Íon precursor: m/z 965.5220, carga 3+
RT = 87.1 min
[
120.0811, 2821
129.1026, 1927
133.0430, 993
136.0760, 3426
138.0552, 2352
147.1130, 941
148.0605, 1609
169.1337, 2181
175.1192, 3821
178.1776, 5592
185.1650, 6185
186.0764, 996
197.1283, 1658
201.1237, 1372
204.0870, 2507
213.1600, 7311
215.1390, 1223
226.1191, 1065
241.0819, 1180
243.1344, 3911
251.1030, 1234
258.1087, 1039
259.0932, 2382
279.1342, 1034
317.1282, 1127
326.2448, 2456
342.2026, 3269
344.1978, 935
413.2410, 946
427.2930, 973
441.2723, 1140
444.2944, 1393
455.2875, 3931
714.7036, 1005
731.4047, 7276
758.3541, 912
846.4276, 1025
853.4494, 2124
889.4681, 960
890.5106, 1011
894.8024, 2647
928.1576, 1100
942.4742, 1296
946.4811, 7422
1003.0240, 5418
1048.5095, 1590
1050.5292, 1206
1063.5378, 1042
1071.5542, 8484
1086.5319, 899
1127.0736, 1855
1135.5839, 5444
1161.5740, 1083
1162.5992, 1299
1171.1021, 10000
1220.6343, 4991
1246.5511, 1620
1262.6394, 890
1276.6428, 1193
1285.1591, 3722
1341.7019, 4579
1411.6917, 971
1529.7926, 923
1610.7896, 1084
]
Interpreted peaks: {"y1": 175.1192, "y4": 444.2944, "y7": 731.4047, "y8": 846.4276, "y10": 1048.5095, "y12": 1262.6394, "y16^2": 853.4494, "y18^2": 946.4811, "y19^2": 1003.0240, "y20^2": 1071.5542, "y21^2": 1135.5839, "y22^2": 1171.1021, "y23^2": 1220.6343, "y24^2": 1285.1591, "y25^2": 1341.7019, "y25^3": 894.8024, "b2": 213.1600, "b3": 326.2448, "b4": 455.2875, "b8": 890.5106, "y21-17^2": 1127.0736, "y24-17^2": 1276.6428, "a2": 185.1650, "a4": 427.2930, "int(TI-18)": 197.1283, "int(TV)": 201.1237, "int(TI)": 215.1390, "int(LE)": 243.1344, "int(VLE)": 342.2026, "int(LEVA)": 413.2410, "int(VLEV)": 441.2723}
Peptide matches: {"LVLEVAQHLGESTVRTIAMDGTEGLVR": "99%"}

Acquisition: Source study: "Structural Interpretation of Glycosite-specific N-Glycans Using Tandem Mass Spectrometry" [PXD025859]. Sample details: organism: Mus musculus; material: brain; treatment: untreated; extract: MAX glycopeptide enrichment. The peptides result from digestion with trypsin. Fragmentation: HCD; instrument: Orbitrap Fusion Lumos.